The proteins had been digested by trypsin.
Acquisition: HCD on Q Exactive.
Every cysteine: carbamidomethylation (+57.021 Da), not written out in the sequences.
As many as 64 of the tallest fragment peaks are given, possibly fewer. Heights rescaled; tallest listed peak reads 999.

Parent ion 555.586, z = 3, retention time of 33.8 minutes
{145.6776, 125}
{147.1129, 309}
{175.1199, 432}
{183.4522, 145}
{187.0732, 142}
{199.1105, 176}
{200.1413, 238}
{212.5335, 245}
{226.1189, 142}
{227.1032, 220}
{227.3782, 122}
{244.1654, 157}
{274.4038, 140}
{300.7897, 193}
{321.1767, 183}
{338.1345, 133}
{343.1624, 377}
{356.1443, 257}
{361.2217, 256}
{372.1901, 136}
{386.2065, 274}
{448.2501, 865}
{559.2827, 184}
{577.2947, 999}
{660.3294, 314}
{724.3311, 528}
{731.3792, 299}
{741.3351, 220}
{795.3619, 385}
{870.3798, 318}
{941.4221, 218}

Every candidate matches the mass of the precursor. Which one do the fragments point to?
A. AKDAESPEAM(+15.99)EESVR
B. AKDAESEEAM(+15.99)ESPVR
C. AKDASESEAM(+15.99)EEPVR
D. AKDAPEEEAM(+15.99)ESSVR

Pick D, AKDAPEEEAM(+15.99)ESSVR. b and y ions with a match: 4 for A, 3 for B, 3 for C and 11 for D.

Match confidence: 0.99
Matched peaks:
m/z 577.2947: y5
m/z 448.2501: y4
m/z 724.3311: y6
m/z 175.1199: y1
m/z 795.3619: y7
m/z 870.3798: b8
m/z 660.3294: y6-CH4SO
m/z 386.2065: b4
m/z 356.1443: PEE internal
m/z 361.2217: y3
m/z 200.1413: b2
m/z 227.1032: PE internal
m/z 741.3351: b7
m/z 941.4221: b9
m/z 559.2827: y5-H2O
m/z 187.0732: DA internal
m/z 338.1345: PEE-H2O internal